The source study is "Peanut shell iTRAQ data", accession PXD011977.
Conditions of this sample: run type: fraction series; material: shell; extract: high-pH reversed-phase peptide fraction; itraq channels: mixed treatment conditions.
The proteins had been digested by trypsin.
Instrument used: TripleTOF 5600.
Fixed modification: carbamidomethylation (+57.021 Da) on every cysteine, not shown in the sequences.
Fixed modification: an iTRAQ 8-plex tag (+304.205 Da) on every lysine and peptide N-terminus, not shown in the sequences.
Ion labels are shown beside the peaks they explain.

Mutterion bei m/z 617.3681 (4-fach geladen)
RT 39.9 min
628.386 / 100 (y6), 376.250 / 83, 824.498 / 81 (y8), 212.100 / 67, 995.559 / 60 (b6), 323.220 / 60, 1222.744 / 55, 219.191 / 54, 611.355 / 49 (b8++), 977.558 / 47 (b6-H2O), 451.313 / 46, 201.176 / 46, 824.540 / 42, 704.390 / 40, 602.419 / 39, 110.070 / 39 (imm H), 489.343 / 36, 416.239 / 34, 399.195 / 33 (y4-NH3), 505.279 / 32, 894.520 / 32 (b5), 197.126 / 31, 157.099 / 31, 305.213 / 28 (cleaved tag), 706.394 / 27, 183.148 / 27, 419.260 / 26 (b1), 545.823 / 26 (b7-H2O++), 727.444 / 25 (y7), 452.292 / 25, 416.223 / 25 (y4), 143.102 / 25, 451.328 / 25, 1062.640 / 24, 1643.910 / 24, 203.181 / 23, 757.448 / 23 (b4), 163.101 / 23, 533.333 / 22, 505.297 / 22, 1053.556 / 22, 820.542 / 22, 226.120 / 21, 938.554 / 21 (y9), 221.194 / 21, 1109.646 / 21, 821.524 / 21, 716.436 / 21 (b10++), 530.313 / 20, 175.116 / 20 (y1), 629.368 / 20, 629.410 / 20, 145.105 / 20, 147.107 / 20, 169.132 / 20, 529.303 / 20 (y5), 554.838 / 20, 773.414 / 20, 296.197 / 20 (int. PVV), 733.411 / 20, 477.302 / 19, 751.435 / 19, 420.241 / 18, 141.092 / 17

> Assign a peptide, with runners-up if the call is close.
NPQLHTLLPLPNPVVIPGSR
Confidence in the match: 99%

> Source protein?
Trehalase (Ahy_A04g017367, A0A445DAU2), residues 165 to 184.

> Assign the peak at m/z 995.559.
The peak at m/z 995.559 is b6: the first 6 residues (NPQLHT), charge 1+.

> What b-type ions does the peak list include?
b1, b4, b5, b6, b8 and b10.

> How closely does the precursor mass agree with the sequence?
Theory gives m/z 617.3679; the error is then +0.3 ppm.